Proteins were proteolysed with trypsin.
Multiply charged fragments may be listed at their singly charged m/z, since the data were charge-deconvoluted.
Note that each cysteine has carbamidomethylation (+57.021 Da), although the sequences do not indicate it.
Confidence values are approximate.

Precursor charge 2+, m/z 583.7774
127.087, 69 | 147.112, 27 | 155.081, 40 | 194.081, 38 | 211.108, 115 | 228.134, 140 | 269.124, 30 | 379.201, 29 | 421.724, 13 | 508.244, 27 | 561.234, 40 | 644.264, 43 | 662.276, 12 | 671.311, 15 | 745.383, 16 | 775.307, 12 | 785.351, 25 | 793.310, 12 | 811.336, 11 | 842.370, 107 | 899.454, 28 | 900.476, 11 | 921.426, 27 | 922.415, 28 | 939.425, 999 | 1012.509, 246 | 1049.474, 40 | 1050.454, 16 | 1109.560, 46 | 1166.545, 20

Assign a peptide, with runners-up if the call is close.
#1 VQPGNYETMK | confident, 99%

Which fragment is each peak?
  147.112 y1 +K
  379.201 y3 +TM
  508.244 y4 +E
  671.311 y5 +Y
  785.351 y6 +N
  842.370 y7 +G
  939.425 y8 +P
  228.134 b2 +VQ
  1049.474 y9-H2O
  1050.454 y9-NH3
  211.108 b2-NH3
  1166.545 prec
  127.087 internal PG-CO
  155.081 internal PG
  269.124 internal PGN
  561.234 internal PGNYE
  662.276 internal PGNYET